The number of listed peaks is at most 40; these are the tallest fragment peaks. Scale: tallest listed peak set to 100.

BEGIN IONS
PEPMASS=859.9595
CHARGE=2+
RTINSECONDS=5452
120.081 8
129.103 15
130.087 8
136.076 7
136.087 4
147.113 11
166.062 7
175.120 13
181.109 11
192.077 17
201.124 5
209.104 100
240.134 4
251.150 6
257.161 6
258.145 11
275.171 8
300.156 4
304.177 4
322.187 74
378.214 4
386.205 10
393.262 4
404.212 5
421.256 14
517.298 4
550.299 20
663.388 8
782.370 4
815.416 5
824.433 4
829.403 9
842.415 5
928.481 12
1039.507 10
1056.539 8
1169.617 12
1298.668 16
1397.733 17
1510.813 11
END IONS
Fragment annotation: 129.103 -> y(1)-H2O, 130.087 -> y(1)-NH3, 147.113 -> y(1), 181.109 -> a(2), 209.104 -> b(2), 251.150 -> int. HL, 257.161 -> y(2)-H2O, 258.145 -> y(2)-NH3, 275.171 -> y(2), 304.177 -> b(3)-H2O, 322.187 -> b(3), 386.205 -> y(3)-H2O, 393.262 -> a(4), 404.212 -> y(3), 421.256 -> b(4), 517.298 -> y(4), 550.299 -> b(5), 663.388 -> b(6), 824.433 -> y(15)^2+, 829.403 -> y(8), 928.481 -> y(9), 1039.507 -> y(10)-NH3, 1056.539 -> y(10), 1169.617 -> y(11), 1298.668 -> y(12), 1397.733 -> y(13), 1510.813 -> y(14)
Possible identities:
* AHLVEIQVN(-nh3)GGTIEQK: 0.70
Measured neutral mass: 1717.904 Da

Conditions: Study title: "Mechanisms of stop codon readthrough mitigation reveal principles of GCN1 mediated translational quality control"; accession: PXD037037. The study covers Caenorhabditis elegans and Homo sapiens. Proteins were cut into peptides with trypsin. MS/MS on Q Exactive HF, fragmentation by HCD.